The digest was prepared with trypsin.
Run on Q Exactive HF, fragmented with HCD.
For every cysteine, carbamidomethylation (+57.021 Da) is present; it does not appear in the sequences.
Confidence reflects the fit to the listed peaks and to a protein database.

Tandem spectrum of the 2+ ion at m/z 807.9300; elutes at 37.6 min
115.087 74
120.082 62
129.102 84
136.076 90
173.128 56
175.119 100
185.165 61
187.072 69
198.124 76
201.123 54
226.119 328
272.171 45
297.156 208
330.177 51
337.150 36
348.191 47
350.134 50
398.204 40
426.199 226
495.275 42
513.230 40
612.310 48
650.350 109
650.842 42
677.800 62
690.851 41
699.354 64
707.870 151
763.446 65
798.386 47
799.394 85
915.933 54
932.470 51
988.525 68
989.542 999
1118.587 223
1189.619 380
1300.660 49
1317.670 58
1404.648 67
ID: LSPQAEPEIYQAIR, probability 0.99
Formula: C72H115N19O23 | Theoretical neutral mass: 1613.8413 Da | Matched intensity: 70% | Cleavages seen: 7 of 13 | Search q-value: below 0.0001 | Precursor neutral mass: 1613.845 Da | Residues the ladder does not order: L1-S2, P7-E8, I9-I13
Interpreted peaks:
136.076 → Imm-Y
173.128 → a2+
175.119 → y1+
198.124 → int(PQ-CO)
201.123 → b2+
226.119 → int(PQ)
297.156 → int(PQA)
426.199 → int(PQAE)
495.275 → y8++
699.354 → y12-NH3++
707.870 → y12++
763.446 → y6+
989.542 → y8+
1118.587 → y9+
1189.619 → y10+
1300.660 → y11-NH3+
1317.670 → y11+